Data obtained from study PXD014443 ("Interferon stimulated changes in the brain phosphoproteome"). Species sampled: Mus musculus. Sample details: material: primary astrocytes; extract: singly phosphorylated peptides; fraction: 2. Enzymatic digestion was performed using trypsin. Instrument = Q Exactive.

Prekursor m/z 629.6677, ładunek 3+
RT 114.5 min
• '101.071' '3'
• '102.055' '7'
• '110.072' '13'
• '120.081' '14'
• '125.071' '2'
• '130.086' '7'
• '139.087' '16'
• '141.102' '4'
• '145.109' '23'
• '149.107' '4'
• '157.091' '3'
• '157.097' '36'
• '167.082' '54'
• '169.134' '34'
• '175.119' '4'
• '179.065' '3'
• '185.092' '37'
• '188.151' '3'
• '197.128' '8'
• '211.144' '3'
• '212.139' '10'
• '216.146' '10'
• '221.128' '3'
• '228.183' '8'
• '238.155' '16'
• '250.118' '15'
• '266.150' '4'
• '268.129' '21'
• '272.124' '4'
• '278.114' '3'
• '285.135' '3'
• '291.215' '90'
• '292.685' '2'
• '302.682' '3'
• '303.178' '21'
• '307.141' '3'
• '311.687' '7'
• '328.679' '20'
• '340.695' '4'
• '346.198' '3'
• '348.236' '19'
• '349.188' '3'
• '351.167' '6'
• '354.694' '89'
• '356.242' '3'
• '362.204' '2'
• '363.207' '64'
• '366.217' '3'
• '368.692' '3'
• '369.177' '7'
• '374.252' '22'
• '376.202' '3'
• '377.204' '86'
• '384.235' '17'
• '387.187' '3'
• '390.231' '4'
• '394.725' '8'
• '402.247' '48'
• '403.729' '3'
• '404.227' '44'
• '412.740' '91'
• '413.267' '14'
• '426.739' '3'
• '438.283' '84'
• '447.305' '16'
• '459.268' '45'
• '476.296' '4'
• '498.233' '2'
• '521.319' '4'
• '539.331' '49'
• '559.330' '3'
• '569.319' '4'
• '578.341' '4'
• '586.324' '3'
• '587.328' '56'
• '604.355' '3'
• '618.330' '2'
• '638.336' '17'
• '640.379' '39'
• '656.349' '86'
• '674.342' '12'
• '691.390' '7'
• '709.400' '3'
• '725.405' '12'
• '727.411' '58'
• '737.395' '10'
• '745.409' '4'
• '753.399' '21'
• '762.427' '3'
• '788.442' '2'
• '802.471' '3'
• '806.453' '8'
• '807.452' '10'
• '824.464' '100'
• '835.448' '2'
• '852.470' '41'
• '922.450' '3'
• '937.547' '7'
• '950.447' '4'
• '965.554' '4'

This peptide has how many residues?
It contains 15 residues.

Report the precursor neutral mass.
Neutral mass = 3 × (m/z − 1.00728) = 1885.981 Da.

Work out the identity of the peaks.
101.071: imm(Q), 120.081: imm(F), 145.109: cleaved tag, 157.097: internal VG, 167.082: internal PS-18, 169.134: internal PV-28, 185.092: internal PS, 188.151: a(1), 197.128: internal PV, 211.144: internal LP, 216.146: b(1), 291.215: y(1), 303.178: b(2), 311.687: y(4)-18^2+, 374.252: a(3), 384.235: b(3)-18, 387.187: internal PSTT, 402.247: b(3), 403.729: y(6)-18^2+, 438.283: y(2), 459.268: b(4), 521.319: y(3)-18, 539.331: y(3), 559.330: a(5), 569.319: b(5)-18, 587.328: b(5), 640.379: y(4), 656.349: b(6)-98, 709.400: y(5)-18, 727.411: y(5), 753.399: b(7)-98, 806.453: y(6)-18, 824.464: y(6), 852.470: b(8)-98, 922.450: a(8), 937.547: y(7), 950.447: b(8), 965.554: b(9)-98

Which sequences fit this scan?
(+144.10)-ASVGQS(+79.97)PVLPSTTFK(+144.10)
Chance of being right: 0.99
Also possible: none in contention